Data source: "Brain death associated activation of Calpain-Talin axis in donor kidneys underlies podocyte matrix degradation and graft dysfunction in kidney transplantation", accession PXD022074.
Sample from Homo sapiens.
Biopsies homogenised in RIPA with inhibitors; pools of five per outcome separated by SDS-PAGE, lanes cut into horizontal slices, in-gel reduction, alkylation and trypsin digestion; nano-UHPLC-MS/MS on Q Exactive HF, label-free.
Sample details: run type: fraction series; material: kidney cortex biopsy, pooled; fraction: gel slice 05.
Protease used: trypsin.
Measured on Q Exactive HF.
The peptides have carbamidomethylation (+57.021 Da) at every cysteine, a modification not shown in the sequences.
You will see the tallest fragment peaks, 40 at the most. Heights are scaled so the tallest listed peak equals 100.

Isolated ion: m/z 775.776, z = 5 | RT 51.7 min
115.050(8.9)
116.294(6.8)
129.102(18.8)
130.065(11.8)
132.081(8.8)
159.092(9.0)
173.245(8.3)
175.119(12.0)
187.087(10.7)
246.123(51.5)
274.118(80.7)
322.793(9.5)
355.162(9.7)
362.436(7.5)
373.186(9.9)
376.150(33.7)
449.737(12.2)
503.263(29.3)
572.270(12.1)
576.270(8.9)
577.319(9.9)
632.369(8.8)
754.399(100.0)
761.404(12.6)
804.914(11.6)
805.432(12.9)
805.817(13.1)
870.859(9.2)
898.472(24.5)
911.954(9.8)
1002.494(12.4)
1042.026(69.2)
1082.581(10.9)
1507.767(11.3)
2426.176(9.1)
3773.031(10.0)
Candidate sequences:
#1 SWVNQM(+15.99)ESQTGEASKLPYDVTPEQALAHEEVKTR	strong
Molecular formula: C166H260N46O59S
Calculated mass: 3873.8479 Da
Cleavages seen: 12 of 33
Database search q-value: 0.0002
Source protein: Ras GTPase-activating-like protein IQGAP1 (IQGAP1, P46940)
Observed mass: 3873.844 Da
Assignments: 159.09 -> imm. W, 175.12 -> y1, 246.12 -> a2, 274.12 -> b2, 355.16 -> internal PEQ, 373.19 -> b3, 376.15 -> internal PYD, 449.74 -> y7^2, 503.26 -> y13^3, 577.32 -> y10^2, 632.37 -> y5, 754.40 -> y13^2, 761.40 -> y6, 804.91 -> y14^2, 898.47 -> y7, 911.95 -> y16^2, 1042.03 -> y18^2, 1082.58 -> y9, 1507.77 -> y13